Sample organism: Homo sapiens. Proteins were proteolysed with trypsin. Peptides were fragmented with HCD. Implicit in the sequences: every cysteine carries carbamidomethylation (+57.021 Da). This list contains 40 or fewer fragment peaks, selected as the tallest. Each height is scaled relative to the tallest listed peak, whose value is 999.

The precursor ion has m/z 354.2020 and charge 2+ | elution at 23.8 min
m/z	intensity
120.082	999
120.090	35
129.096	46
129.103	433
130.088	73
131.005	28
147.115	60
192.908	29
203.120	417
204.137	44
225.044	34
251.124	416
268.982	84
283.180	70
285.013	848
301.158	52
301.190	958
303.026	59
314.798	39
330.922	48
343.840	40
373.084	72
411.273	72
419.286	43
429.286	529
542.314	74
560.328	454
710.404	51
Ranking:
1) FMKPGK | almost certain, 99%
Mods: none
Precursor mass error: +8.2 ppm
Matched intensity: 67%
Cleavages seen: 5 of 5
Protein match: Large ribosomal subunit protein eL27 (RPL27, P61353)
Protein positions: 4-9
Species: Homo sapiens
Measured neutral mass: 706.389 Da
Fragment ions:
120.082	999	imm(F)
120.090	35	unassigned
129.096	46	unassigned
129.103	433	y1-H2O
130.088	73	y1-NH3
131.005	28	unassigned
147.115	60	y1
192.908	29	unassigned
203.120	417	unassigned
204.137	44	y2
225.044	34	unassigned
251.124	416	a2
268.982	84	unassigned
283.180	70	y3-H2O
285.013	848	unassigned
301.158	52	unassigned
301.190	958	y3
303.026	59	unassigned
314.798	39	unassigned
330.922	48	unassigned
343.840	40	unassigned
373.084	72	unassigned
411.273	72	y4-H2O
419.286	43	unassigned
429.286	529	y4
542.314	74	unassigned
560.328	454	y5
710.404	51	unassigned